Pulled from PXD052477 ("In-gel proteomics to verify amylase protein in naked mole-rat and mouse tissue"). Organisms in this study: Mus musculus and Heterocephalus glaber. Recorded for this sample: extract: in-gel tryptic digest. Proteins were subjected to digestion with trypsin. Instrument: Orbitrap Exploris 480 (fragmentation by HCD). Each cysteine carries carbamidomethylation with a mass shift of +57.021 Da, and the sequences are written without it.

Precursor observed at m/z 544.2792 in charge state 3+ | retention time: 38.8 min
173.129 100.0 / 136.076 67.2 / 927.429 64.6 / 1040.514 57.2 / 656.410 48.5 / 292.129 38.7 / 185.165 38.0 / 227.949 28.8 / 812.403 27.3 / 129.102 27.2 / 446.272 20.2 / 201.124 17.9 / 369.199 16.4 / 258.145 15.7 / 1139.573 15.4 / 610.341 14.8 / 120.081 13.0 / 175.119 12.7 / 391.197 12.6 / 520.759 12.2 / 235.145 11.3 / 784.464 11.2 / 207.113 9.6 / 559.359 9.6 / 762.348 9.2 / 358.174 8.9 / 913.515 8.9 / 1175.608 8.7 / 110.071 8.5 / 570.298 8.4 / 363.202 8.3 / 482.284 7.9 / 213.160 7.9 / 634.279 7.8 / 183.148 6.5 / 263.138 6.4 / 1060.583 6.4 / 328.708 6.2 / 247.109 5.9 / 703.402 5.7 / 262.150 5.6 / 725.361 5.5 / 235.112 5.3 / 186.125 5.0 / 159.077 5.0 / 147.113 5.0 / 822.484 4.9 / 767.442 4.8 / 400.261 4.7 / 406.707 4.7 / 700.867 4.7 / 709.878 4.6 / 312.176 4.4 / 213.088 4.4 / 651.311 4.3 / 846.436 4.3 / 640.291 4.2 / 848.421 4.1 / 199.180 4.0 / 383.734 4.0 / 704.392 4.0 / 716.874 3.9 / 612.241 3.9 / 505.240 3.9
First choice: SLGAYVIDSDQLGHR (99%)
Modified residues: none | Elemental formula: C70H111N21O24 | Calculated mass: 1629.8111 Da | Precursor mass error: +2.9 ppm | Explained intensity: 63% | Cleavages seen: 12 of 14 | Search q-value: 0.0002 | From protein: Bifunctional coenzyme A synthase (Coasy, A0AAX6R193) | Residues: 383-397 | Precursor neutral mass: 1629.816 Da
Peak identities: 175.12: y1 +R, 312.18: y2 +H, 369.20: y3 +G, 482.28: y4 +L, 610.34: y5 +Q, 725.36: y6 +D, 812.40: y7 +S, 406.71: y7^2+, 927.43: y8 +D, 1040.51: y9 +I, 520.76: y9^2+, 1139.57: y10 +V, 570.30: y10^2+, 201.12: b2 +SL, 258.15: b3 +G, 704.39: b7, 173.13: a2, 185.17: internal VI-CO, 213.16: internal VI, 235.15: internal YV-CO, 263.14: internal YV, 292.13: internal GAY, 391.20: internal GAYV, 110.07: immonium H, 136.08: immonium Y